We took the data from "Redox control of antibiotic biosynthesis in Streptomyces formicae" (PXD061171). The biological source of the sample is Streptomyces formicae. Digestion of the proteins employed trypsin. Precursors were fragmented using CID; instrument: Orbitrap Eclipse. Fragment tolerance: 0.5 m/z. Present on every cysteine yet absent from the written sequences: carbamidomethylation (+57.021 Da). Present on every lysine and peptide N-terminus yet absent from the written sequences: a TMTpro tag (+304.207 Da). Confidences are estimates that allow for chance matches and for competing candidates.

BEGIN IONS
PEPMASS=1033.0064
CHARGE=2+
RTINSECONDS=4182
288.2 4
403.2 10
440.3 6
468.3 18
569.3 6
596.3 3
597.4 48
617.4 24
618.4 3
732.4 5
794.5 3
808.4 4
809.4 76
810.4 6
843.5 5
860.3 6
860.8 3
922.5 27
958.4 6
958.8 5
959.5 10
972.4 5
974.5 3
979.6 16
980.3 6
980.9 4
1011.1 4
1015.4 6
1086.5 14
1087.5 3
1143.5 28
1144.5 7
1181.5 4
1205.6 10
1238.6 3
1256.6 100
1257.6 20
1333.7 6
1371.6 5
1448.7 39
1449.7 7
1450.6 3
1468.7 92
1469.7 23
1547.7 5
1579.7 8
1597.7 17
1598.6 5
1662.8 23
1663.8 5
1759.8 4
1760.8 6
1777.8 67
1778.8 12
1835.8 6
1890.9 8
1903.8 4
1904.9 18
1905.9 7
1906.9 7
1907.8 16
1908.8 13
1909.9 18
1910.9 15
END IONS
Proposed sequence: YEPDLGPEQDVDDLR (prob. 99%)
Modifications: only the fixed ones
Intensity explained: 82%
Bonds covered: 13 of 14
Source protein: DUF5063 domain-containing protein (KY5_4285, A0A291QCW3)
Residues: 73-87
Taxon: Streptomyces formicae
Residues the ladder does not order: P7-E8
Assigned peaks: y(2) (288.2), y(3) (403.2), a(1) (440.3), b(1) (468.3), a(2) (569.3), b(2) (597.4), y(5) (617.4), y(5) 13C (618.4), y(6) (732.4), b(4) (809.4), b(4) 13C (810.4), y(7)-NH3 (843.5), y(7) (860.3), b(5) (922.5), y(8)-NH3 (972.4), b(6) (979.6), y(9) (1086.5), y(9) 13C (1087.5), y(10) (1143.5), y(10) 13C (1144.5), b(8) (1205.6), y(11)-H2O (1238.6), y(11) (1256.6), y(11) 13C (1257.6), b(9) (1333.7), y(12) (1371.6), b(10) (1448.7), b(10) 13C (1449.7), y(13) (1468.7), y(13) 13C (1469.7), b(11) (1547.7), y(14)-H2O (1579.7), y(14) (1597.7), y(14) 13C (1598.6), b(12) (1662.8), b(12) 13C (1663.8), b(13)-H2O (1759.8), b(13)-NH3 (1760.8), b(13) (1777.8), b(13) 13C (1778.8), b(14) (1890.9)